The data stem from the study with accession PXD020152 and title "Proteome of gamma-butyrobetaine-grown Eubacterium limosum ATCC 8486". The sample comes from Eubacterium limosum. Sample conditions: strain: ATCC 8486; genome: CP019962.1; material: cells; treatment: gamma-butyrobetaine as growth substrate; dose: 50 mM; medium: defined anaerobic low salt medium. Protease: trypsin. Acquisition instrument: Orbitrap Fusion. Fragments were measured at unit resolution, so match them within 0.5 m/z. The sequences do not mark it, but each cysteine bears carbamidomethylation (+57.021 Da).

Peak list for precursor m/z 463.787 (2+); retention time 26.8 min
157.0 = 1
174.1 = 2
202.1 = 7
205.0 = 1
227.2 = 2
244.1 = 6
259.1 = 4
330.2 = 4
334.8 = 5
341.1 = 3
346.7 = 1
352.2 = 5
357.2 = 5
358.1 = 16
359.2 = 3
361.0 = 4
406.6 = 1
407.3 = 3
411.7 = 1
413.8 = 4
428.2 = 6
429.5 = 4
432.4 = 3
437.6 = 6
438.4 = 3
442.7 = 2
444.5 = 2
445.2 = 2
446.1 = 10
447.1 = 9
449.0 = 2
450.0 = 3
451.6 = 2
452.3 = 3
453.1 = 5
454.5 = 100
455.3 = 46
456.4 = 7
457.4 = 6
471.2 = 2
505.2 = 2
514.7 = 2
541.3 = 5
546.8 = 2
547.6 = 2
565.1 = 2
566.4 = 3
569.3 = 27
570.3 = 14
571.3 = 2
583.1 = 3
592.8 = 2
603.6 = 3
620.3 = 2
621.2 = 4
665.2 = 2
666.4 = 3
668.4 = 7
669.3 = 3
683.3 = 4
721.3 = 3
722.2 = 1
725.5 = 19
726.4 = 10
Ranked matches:
1) NSGVIVLPK, probability 0.99
Modified residues: none
Theoretical neutral mass: 925.5597 Da
Cleavages seen: 5 of 8
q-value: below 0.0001
Stretches of unproven order: N1-S2, I5-V6, P8-K9
Ions assigned:
- a2, 174.1
- b2, 202.1
- y2, 244.1
- b3, 259.1
- b4-NH3, 341.1
- y3, 357.2
- b4, 358.1
- b4 isotope, 359.2
- b5-H2O, 453.1
- prec-H2O(2+), 454.5
- y5, 569.3
- b6, 570.3
- b6 isotope, 571.3
- b7-NH3, 666.4
- y6, 668.4
- y6 isotope, 669.3
- y7, 725.5
- y7 isotope, 726.4